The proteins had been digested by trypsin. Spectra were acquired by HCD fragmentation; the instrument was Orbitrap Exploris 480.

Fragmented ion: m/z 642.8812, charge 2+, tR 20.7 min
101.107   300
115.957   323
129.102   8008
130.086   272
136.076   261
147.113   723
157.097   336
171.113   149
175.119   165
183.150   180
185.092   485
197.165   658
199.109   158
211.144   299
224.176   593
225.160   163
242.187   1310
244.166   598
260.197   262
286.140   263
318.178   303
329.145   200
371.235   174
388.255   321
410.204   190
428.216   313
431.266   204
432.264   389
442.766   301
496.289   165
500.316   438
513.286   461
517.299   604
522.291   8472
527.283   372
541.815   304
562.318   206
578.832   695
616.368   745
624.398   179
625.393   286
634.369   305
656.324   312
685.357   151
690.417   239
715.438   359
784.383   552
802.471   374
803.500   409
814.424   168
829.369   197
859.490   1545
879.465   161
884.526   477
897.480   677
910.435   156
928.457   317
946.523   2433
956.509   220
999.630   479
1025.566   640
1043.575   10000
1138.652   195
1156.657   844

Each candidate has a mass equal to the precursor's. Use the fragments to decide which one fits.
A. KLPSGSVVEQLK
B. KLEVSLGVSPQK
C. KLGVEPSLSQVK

Candidate A: KLPSGSVVEQLK.

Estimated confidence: confident
Peak assignments: 147.113 (y1 +K), 260.197 (y2 +L), 388.255 (y3 +Q), 517.299 (y4 +E), 616.368 (y5 +V), 715.438 (y6 +V), 802.471 (y7 +S), 859.490 (y8 +G), 946.523 (y9 +S), 1043.575 (y10 +P), 522.291 (y10++), 1156.657 (y11 +L), 578.832 (y11++), 242.187 (b2 +KL), 1025.566 (b10), 513.286 (b10++), 1138.652 (b11 +L), 129.102 (y1-H2O), 130.086 (y1-NH3), 224.176 (b2-H2O), 225.160 (b2-NH3), 101.107 (a1), 634.369 (precursor-NH3++), 157.097 (internal PS-CO), 183.150 (internal LP-CO), 185.092 (internal PS), 211.144 (internal LP), 329.145 (internal PSGS), 428.216 (internal PSGSV), 527.283 (internal PSGSVV)